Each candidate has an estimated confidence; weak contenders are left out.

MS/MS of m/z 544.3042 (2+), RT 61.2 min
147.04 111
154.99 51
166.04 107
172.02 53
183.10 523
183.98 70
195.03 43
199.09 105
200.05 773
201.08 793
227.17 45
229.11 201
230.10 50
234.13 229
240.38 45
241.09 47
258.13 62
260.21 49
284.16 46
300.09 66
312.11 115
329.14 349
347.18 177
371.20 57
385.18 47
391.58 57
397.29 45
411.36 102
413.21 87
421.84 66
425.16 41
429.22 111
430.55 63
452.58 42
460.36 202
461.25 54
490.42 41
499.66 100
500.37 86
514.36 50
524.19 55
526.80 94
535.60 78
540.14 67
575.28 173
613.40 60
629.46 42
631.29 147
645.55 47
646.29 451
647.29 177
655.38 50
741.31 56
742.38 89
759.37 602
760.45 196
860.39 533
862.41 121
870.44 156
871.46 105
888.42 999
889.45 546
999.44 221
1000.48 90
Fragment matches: 147.04 is y1 | 172.02 is a2 | 183.10 is b2-NH3 | 200.05 is b2 | 234.13 is y2 | 312.11 is b3-NH3 | 329.14 is b3 | 347.18 is y3 | 425.16 is b4-NH3 | 460.36 is y4 | 461.25 is y4 13C | 575.28 is y5 | 646.29 is y6 | 647.29 is y6 13C | 741.31 is b7 | 742.38 is y7-NH3 | 759.37 is y7 | 760.45 is y7 13C | 870.44 is y8-H2O | 888.42 is y8 | 889.45 is y8 13C | 999.44 is y9-NH3 | 1000.48 is y9-NH3 13C
Putative IDs:
1) AQEIADILSK (0.99)
PTMs: none; Formula: C47H82N12O17; Theoretical neutral mass: 1086.5921 Da; Share of listed intensity explained: 61%; Organism: Filifactor alocis; Neutral mass: 1086.594 Da; Residues the ladder does not order: A1-Q2

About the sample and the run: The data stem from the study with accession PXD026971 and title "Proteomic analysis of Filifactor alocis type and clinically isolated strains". Origin (species): Filifactor alocis. Sample conditions: material: cells; medium: fastidious anaerobe agar; time: 3 days; extract: tryptic digest (PreOmics iST). Proteins were subjected to digestion with trypsin. The measurements used Orbitrap Fusion as the mass spectrometer and HCD for fragmentation. Fragment masses are of low resolution, good to about 0.5 m/z.